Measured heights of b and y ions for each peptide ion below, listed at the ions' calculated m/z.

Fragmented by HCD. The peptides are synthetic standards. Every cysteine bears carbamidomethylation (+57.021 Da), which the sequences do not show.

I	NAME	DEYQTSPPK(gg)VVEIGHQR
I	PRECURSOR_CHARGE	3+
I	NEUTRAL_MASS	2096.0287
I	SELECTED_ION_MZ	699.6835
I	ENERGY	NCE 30
{175.119, 20} "y(1)"
{245.077, 200} "b(2)"
{303.178, 20} "y(2)"
{408.140, 50} "b(3)"
{419.730, 20} "y(7)++"
{440.236, 20} "y(3)"
{497.258, 110} "y(4)"
{536.199, 20} "b(4)"
{590.333, 20} "y(9)++"
{610.342, 90} "y(5)"
{637.246, 20} "b(5)"
{638.860, 140} "y(10)++"
{687.386, 999} "y(11)++"
{730.902, 160} "y(12)++"
{739.385, 110} "y(6)"
{781.426, 100} "y(13)++"
{838.453, 110} "y(7)"
{845.455, 30} "y(14)++"
{926.987, 20} "y(15)++"
{937.521, 70} "y(8)"
{1179.659, 10} "y(9)"
{1276.712, 50} "y(10)"
{1373.765, 20} "y(11)"

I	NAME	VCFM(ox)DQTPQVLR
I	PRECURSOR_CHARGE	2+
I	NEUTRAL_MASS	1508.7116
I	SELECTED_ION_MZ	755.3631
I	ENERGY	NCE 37
{175.119, 340} "y(1)"
{260.106, 450} "b(2)"
{288.203, 200} "y(2)"
{387.271, 100} "y(3)"
{407.175, 80} "b(3)"
{515.330, 40} "y(4)"
{612.383, 999} "y(5)"
{713.430, 340} "y(6)"
{841.489, 500} "y(7)"
{956.516, 519} "y(8)"
{1103.551, 90} "y(9)"
{1250.620, 50} "y(10)"

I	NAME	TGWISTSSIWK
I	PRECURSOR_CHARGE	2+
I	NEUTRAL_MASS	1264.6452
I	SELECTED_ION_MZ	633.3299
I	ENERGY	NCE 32
{147.113, 80} "y(1)"
{159.076, 100} "b(2)"
{333.192, 350} "y(2)"
{345.156, 699} "b(3)"
{446.276, 50} "y(3)"
{533.308, 50} "y(4)"
{545.272, 20} "b(5)"
{554.295, 20} "y(9)++"
{620.340, 100} "y(5)"
{721.388, 180} "y(6)"
{808.420, 999} "y(7)"
{921.504, 579} "y(8)"
{1107.583, 40} "y(9)"
{1164.605, 30} "y(10)"

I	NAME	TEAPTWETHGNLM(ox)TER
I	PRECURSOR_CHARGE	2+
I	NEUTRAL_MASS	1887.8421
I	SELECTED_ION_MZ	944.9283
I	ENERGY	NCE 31
{175.119, 160} "y(1)"
{231.098, 430} "b(2)"
{302.135, 150} "b(3)"
{405.209, 70} "y(3)"
{487.230, 70} "y(8)++"
{552.245, 40} "y(4)"
{602.275, 50} "y(10)++"
{686.314, 130} "b(6)"
{695.314, 230} "y(11)++"
{745.838, 140} "y(12)++"
{779.372, 70} "y(6)"
{794.365, 999} "y(13)++"
{829.883, 470} "y(14)++"
{836.393, 390} "y(7)"
{973.452, 250} "y(8)"
{1053.464, 60} "b(9)"
{1074.500, 330} "y(9)"
{1203.542, 320} "y(10)"
{1389.622, 70} "y(11)"
{1490.669, 70} "y(12)"
{1587.722, 70} "y(13)"

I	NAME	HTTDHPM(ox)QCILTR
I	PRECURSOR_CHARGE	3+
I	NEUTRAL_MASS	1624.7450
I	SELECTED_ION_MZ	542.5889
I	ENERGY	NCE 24
{175.119, 45} "y(1)"
{239.114, 68} "b(2)"
{296.627, 23} "b(5)++"
{418.671, 45} "b(7)++"
{455.188, 45} "b(4)"
{517.760, 999} "y(8)++"
{592.247, 295} "b(5)"
{619.258, 23} "b(10)++"
{662.365, 23} "y(5)"
{694.326, 136} "y(11)++"
{744.850, 295} "y(12)++"
{790.424, 68} "y(6)"

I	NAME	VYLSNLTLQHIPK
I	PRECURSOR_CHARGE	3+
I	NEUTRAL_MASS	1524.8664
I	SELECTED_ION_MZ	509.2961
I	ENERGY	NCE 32
{147.113, 80} "y(1)"
{244.166, 999} "y(2)"
{263.139, 460} "b(2)"
{357.250, 130} "y(3)"
{368.229, 20} "y(6)++"
{376.223, 30} "b(3)"
{418.753, 50} "y(7)++"
{475.295, 70} "y(8)++"
{494.309, 80} "y(4)"
{532.317, 140} "y(9)++"
{575.833, 400} "y(10)++"
{577.298, 10} "b(5)"
{622.367, 110} "y(5)"
{632.375, 430} "y(11)++"
{690.382, 10} "b(6)"
{713.906, 140} "y(12)++"
{735.451, 150} "y(6)"
{836.499, 290} "y(7)"
{949.583, 70} "y(8)"
{1063.626, 50} "y(9)"
{1150.658, 90} "y(10)"